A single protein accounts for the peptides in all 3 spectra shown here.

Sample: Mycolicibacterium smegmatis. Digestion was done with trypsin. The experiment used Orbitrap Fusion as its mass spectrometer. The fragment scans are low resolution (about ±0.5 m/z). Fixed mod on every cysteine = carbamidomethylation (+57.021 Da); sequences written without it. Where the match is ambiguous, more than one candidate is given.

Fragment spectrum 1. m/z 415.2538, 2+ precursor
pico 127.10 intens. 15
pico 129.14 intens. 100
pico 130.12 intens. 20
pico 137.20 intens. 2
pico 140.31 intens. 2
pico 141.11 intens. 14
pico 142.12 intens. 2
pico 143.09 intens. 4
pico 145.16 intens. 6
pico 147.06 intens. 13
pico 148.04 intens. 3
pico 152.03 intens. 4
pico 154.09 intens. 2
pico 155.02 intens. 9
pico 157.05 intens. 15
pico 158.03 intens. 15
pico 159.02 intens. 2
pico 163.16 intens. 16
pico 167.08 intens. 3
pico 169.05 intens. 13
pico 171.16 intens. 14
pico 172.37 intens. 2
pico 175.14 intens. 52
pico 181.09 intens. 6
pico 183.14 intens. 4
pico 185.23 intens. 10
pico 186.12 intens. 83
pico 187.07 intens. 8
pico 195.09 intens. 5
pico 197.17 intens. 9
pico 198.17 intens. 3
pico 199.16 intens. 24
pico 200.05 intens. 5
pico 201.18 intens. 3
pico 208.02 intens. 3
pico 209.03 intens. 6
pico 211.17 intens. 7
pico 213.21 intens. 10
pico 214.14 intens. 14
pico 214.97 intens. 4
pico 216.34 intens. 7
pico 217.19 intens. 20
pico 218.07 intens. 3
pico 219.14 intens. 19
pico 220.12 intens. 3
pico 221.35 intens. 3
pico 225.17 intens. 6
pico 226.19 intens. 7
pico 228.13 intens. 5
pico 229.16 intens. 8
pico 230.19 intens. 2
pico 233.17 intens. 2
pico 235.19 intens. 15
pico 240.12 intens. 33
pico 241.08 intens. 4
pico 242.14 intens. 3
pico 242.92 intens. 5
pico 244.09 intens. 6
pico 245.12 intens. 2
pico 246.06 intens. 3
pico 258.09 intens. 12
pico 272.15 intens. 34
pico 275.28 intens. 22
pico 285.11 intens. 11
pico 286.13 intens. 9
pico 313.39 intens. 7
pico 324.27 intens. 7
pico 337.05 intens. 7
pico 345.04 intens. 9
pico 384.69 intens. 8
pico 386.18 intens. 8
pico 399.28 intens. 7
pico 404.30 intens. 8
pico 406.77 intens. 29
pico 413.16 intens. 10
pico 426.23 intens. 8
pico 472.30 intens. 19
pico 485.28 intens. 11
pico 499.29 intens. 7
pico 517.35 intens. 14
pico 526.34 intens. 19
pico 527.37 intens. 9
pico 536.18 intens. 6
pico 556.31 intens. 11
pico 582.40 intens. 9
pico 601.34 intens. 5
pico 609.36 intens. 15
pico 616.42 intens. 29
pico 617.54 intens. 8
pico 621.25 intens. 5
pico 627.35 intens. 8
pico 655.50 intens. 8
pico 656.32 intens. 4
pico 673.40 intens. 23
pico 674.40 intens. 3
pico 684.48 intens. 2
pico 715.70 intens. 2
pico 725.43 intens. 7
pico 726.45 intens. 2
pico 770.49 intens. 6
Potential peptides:
1. RGVLTQR (99%)
What each peak is:
* 175.14 = y1
* 404.30 = y3
* 517.35 = y4
* 616.42 = y5
* 673.40 = y6
* 214.14 = b2
* 426.23 = b4
* 386.18 = y3-H2O
* 197.17 = b2-NH3
* 129.14 = a1
* 186.12 = a2
* 285.11 = y2-H2O or a3
* 617.54 = y5 13C
* 674.40 = y6 13C

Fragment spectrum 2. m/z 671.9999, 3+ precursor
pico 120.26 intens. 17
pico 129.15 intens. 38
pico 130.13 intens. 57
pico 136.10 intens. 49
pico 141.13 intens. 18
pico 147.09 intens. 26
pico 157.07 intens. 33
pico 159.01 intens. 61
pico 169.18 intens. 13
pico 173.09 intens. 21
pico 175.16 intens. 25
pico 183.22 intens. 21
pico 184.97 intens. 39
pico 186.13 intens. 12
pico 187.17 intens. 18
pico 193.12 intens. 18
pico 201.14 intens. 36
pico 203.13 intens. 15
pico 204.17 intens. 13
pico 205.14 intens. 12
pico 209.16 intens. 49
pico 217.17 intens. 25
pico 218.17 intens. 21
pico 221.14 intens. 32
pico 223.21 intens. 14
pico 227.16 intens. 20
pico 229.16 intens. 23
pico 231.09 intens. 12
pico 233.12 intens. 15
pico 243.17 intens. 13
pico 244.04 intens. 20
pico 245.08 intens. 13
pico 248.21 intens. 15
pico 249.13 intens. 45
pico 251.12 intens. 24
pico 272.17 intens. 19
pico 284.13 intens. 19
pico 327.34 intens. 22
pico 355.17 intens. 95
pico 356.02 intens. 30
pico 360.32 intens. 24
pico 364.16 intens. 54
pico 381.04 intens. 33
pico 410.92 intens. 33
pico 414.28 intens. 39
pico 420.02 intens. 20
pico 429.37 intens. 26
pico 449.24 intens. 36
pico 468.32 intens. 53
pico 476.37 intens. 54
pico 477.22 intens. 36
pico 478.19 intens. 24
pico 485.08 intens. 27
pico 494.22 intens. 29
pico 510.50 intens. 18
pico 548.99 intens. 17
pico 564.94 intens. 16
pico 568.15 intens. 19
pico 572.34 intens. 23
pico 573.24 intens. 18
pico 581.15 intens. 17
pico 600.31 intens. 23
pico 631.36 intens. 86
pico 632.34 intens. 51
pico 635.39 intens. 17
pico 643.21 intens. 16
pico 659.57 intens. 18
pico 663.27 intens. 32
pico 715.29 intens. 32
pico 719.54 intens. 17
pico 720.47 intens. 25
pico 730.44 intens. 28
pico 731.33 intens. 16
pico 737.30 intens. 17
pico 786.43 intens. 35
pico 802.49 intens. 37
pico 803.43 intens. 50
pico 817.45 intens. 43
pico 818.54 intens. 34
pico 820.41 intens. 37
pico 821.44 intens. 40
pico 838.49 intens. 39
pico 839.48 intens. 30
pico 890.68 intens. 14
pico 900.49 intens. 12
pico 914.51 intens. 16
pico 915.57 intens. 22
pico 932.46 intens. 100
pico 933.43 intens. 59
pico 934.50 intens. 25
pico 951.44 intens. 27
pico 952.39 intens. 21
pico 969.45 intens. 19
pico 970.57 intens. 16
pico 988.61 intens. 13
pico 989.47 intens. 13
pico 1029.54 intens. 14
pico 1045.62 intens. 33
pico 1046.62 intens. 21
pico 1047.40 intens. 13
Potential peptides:
1. QHDIWGTMLDSVYLHAK (99%)
What each peak is:
* 147.09 = y1
* 218.17 = y2
* 355.17 = y3
* 468.32 = y4
* 631.36 = y5
* 730.44 = y6
* 817.45 = y7
* 932.46 = y8
* 1045.62 = y9
* 494.22 = b4
* 737.30 = b6
* 838.49 = b7
* 969.45 = b8
* 129.15 = y1-H2O
* 249.13 = b2-NH3
* 364.16 = b3-NH3
* 820.41 = b7-H2O
* 951.44 = b8-H2O
* 136.10 = Imm-Y
* 159.01 = Imm-W
* 356.02 = y3 13C
* 731.33 = y6 13C
* 933.43 = y8 13C
* 952.39 = b8-H2O 13C
* 1046.62 = y9 13C

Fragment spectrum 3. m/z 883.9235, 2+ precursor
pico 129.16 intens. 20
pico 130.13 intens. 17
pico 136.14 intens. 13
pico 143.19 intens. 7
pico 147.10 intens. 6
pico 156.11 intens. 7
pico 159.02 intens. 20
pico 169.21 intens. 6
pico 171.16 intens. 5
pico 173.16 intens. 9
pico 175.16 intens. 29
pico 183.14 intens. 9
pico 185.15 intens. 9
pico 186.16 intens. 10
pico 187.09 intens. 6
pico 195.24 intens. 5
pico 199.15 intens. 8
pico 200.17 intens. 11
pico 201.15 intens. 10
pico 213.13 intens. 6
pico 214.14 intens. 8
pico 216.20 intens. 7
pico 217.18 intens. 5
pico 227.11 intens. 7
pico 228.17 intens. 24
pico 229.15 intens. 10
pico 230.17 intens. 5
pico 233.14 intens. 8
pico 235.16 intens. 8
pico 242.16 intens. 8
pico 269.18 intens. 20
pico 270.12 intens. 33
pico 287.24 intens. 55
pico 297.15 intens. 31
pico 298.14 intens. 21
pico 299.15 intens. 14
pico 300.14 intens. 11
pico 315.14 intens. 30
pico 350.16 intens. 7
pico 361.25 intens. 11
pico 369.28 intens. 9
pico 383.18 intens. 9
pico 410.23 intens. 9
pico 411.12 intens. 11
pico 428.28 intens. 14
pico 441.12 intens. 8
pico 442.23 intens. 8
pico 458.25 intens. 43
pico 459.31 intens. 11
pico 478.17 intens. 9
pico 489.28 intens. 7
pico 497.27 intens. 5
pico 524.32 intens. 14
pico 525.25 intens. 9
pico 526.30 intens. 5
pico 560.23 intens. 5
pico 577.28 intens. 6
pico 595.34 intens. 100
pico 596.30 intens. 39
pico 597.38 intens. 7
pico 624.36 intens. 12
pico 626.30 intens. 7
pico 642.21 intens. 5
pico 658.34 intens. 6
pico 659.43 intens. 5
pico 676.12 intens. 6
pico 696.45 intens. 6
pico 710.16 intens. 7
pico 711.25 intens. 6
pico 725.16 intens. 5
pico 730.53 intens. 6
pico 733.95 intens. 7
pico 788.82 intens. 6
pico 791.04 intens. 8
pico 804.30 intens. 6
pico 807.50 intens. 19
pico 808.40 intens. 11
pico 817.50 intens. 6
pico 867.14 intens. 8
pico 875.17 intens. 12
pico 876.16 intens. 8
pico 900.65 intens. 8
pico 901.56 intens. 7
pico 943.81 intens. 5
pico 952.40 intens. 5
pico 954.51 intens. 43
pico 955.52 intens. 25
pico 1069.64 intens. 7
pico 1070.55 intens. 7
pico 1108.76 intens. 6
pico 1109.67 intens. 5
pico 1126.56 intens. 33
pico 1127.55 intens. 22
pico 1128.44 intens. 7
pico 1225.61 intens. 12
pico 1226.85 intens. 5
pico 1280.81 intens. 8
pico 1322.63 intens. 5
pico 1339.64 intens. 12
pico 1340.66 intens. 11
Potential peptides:
1. QWINVGDFPDHPWR (99%)
What each peak is:
* 175.16 = y1
* 361.25 = y2
* 458.25 = y3
* 595.34 = y4
* 807.50 = y6
* 954.51 = y7
* 1069.64 = y8
* 1126.56 = y9
* 1225.61 = y10
* 1339.64 = y11
* 315.14 = b2
* 428.28 = b3
* 577.28 = y4-H2O
* 1322.63 = y11-NH3
* 297.15 = b2-H2O
* 410.23 = b3-H2O
* 524.32 = b4-H2O
* 624.36 = b5-NH3
* 287.24 = a2
* 875.17 = parent-H2O(2+)
* 159.02 = Imm-W
* 459.31 = y3 13C
* 596.30 = y4 13C
* 808.40 = y6 13C
* 955.52 = y7 13C
* 1127.55 = y9 13C
* 1340.66 = y11 13C

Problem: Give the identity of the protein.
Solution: Trehalase (MSMEG_4535, A0R0W9).

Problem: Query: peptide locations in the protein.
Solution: QWINVGDFPDHPWR (267-280), QHDIWGTMLDSVYLHAK (406-422), RGVLTQR (512-518).

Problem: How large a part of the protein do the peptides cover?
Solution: 38 of its 668 residues (6%).